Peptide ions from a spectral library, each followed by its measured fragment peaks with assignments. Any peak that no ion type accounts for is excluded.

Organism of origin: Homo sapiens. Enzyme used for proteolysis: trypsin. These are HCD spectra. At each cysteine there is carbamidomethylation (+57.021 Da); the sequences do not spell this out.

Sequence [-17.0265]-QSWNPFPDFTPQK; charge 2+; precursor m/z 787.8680
120.081	2	imm F
129.103	1	y1-H2O
147.113	2	y1
159.092	23	imm W
213.087	2	int. PD
217.134	19	int. PF-CO
226.119	10	int. PQ
245.129	6	int. PF
258.144	1	y2-NH3
273.135	1	int. WN-CO
275.171	2	y2
301.129	18	int. WN
354.212	3	y3-H2O
357.155	5	a3
359.170	3	int. NPF
360.156	3	int. FPD
367.141	9	b3-H2O
372.224	40	y3
385.150	8	b3
416.713	6	y7++
461.204	6	int. PDFT
471.200	6	a4
473.271	10	y4
481.183	2	b4-H2O
499.194	31	b4
538.775	3	y9++
568.253	1	a5
596.246	10	b5
602.334	2	y5-H2O
620.339	10	y5
705.326	7	int. PFPDFT
726.286	5	b6-NH3
735.364	5	y6
779.361	2	precursor-NH3++
814.412	6	y7-H2O
815.400	4	y7-NH3
832.420	100	y7
979.489	13	y8
1058.533	3	y9-H2O
1059.531	3	y9-H2O 13C
1076.542	56	y9
1190.575	2	y10
Probability correct: 0.99

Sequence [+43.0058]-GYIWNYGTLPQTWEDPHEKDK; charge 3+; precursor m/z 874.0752
129.102	17	y1-H2O
136.076	100	imm Y
147.113	7	y1
159.091	26	imm W
197.128	5	int. TL-H2O
215.139	46	int. TL
226.118	14	int. PQ
230.113	6	int. QT
236.103	7	a2
250.119	5	int. NY-CO
264.097	87	b2
278.112	5	int. NY
301.128	13	int. WN
304.128	5	int. YGT-H2O
322.139	6	int. YGT
349.186	14	a3
377.183	39	b3
390.237	4	y3
436.181	4	int. NYGT
464.194	4	int. WNY
563.262	7	b4
746.341	6	y12-H2O++
753.386	73	y6
755.351	32	y12++
757.312	17	int. PQTWED
811.900	5	y13++
868.415	7	y7
997.449	4	y8
1029.492	5	y17++
1122.503	4	y18++
1171.523	5	b19-NH3++
1183.538	5	y9
1284.581	22	y10
1509.693	50	y12
Probability correct: 0.99

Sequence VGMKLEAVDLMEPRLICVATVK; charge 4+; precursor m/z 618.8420
171.113	9	int. AV
201.124	19	y4-NH3++
217.137	30	int. LM-CO
229.118	8	int. DL
245.131	9	int. LM
246.181	10	y2
261.090	6	int. ME
347.229	8	y3
418.265	8	y4
430.249	9	int. GMKL
472.252	8	b9++
529.322	7	b5
570.340	7	y10-NH3++
578.848	84	y10++
643.368	33	y11++
658.360	14	b6
677.365	9	y6
700.380	7	y12-NH3++
708.889	79	y12++
729.398	100	b7
765.431	50	y13++
791.769	8	y21+++
813.939	6	y14-H2O++
814.435	11	y14-NH3++
822.945	87	y14++
828.467	16	b8
872.477	9	y15++
907.997	6	y16++
908.498	7	y16++ 13C
943.492	54	b9
972.515	13	y17++
1029.062	12	y18++
1029.568	18	y18++ 13C
1056.577	10	b10
1298.651	7	b12-H2O
Probability correct: 0.99

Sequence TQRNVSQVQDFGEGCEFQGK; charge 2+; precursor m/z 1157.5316
204.134	25	y2
314.182	16	y3-H2O
332.191	22	y3
386.214	23	b3
479.260	50	y4
599.323	30	b5
686.360	26	b6
814.423	19	b7
825.354	71	y7
885.491	26	a8
913.481	93	b8
1011.422	78	y9
1041.547	100	b9
1148.533	22	precursor-H2O++
1148.994	27	precursor-NH3++
1273.503	67	y11
1303.631	56	b11
1304.637	61	b11 13C
1401.556	31	y12
1489.696	64	b13
1835.765	31	b16
1836.767	55	b16 13C
Probability correct: 0.95

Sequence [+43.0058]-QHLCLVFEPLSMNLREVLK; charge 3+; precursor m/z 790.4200
246.127	13	int. LC-CO
251.150	14	int. HL
260.197	20	y2
274.122	20	int. LC
277.119	20	int. FE
292.103	16	b2-NH3
309.130	75	b2
373.191	14	int. CLV
405.188	11	b3-NH3
422.214	36	b3
582.245	28	b4
650.380	64	y11++
678.299	14	b5-NH3
695.329	44	b5
714.896	11	y12++
715.400	11	y12++ 13C
733.398	37	y18+++
777.371	15	b6-NH3
784.746	28	precursor-NH3+++
788.434	18	y13++
794.398	68	b6
837.964	20	y14++
871.542	20	y7
894.512	15	y15++
941.469	28	b7
974.525	51	y16++
1002.579	25	y8
1031.069	28	y17++
1070.510	45	b8
1089.609	61	y9
1099.598	11	y18++
1202.696	18	y10
1299.751	100	y11
1428.790	20	y12
1429.784	22	y12 13C
Probability correct: 0.99